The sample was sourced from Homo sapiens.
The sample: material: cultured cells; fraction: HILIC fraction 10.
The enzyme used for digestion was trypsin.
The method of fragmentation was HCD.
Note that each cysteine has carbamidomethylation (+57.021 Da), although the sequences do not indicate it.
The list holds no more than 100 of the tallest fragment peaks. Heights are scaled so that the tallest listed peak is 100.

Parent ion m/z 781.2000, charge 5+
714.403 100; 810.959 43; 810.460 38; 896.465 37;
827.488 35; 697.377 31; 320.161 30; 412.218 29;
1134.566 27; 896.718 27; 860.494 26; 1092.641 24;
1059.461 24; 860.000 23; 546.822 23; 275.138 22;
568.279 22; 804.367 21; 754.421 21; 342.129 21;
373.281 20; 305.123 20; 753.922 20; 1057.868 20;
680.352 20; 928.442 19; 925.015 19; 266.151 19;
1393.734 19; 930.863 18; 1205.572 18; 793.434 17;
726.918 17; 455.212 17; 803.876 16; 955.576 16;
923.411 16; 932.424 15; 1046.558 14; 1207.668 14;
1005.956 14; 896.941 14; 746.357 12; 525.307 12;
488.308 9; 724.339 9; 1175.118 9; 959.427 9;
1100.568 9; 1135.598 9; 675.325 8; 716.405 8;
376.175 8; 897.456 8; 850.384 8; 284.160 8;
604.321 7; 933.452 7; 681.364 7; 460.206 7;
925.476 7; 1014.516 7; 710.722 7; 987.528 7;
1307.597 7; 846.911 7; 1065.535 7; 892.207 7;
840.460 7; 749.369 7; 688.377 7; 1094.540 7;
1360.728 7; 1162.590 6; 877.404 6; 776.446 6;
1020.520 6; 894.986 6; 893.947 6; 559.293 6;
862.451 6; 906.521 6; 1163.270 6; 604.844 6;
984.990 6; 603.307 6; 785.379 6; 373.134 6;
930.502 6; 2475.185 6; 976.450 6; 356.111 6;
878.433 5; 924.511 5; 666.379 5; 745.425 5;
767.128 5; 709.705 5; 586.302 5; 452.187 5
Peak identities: 373.281 = y3; 488.308 = y4; 714.403 = y6; 827.488 = y7; 955.576 = y8; 1092.641 = y9; 546.822 = y9^2; 1207.668 = y10; 1393.734 = y11; 697.377 = y11^2; 753.922 = y12^2; 810.460 = y13^2; 860.000 = y14^2; 924.511 = y15^2; 320.161 = b3; 603.307 = b6; 688.377 = y11-18^2; 896.941 = b17-18^2; 266.151 = int(PSV-18); 284.160 = int(PSV); 342.129 = int(PED); 373.134 = int(DQE); 412.218 = int(PSVQ); 455.212 = int(IPED); 525.307 = int(PSVQI); 754.421 = y12^2 isotope; 810.959 = y13^2 isotope; 860.494 = y14^2 isotope; 925.015 = y15^2 isotope
Proposed peptide: TAFPSVQINTEEHVDAADQEVILWDHKIPEDILK selected as M+1 [favoured, 80%]; alternatively TAFPSVQINTEEHVDAADQ[Deamidated]EVILWDHKIPEDILK [outside chance, 5%]